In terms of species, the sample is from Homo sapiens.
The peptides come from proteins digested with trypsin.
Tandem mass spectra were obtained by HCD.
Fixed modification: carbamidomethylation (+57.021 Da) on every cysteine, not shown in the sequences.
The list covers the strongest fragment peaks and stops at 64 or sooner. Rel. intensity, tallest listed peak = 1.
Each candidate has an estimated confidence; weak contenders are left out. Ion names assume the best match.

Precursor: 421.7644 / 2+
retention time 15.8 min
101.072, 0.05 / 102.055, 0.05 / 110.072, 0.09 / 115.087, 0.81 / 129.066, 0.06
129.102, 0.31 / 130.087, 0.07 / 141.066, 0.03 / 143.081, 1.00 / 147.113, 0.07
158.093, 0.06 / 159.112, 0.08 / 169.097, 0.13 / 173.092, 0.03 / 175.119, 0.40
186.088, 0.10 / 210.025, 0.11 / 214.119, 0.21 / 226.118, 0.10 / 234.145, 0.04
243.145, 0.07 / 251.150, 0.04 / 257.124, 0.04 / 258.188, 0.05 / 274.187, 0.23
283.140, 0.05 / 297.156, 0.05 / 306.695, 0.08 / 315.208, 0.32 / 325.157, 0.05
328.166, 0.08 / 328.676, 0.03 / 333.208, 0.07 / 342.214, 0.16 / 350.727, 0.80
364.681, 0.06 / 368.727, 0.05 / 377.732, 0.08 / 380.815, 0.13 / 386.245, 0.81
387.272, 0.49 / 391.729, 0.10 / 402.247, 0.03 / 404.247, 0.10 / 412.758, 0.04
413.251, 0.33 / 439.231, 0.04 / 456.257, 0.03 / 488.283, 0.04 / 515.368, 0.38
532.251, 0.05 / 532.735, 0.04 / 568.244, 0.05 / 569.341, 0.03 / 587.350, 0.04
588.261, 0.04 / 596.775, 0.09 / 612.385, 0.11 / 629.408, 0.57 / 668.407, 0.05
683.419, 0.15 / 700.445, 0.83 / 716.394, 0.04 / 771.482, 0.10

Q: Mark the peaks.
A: 115.087: a(2)+, 143.081: b(2)+, 158.093: y(1)-NH3+, 175.119: y(1)+, 186.088: internal AN, 214.119: b(3)+, 243.145: internal NK, 257.124: internal AAN, 258.188: y(4)++, 274.187: y(2)+, 306.695: y(5)-NH3++, 315.208: y(5)++, 328.166: b(4)+, 342.214: y(6)-NH3++, 350.727: y(6)++, 377.732: y(7)-NH3++, 386.245: y(7)++, 387.272: y(3)+, 412.758: parent-H2O++, 413.251: parent-NH3++, 439.231: b(5)-NH3+, 456.257: b(5)+, 515.368: y(4)+, 569.341: b(6)+, 612.385: y(5)-NH3+, 629.408: y(5)+, 668.407: b(7)+, 683.419: y(6)-NH3+, 700.445: y(6)+, 771.482: y(7)+

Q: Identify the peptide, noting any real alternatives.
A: AAANKLVR - confident, 99%

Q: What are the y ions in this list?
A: y1, y2, y3, y4, y5, y6 and y7.

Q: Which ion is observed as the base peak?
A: The annotation at m/z 143.081 is b(2)+, which stands for the first 2 residues (AA), charge 1+.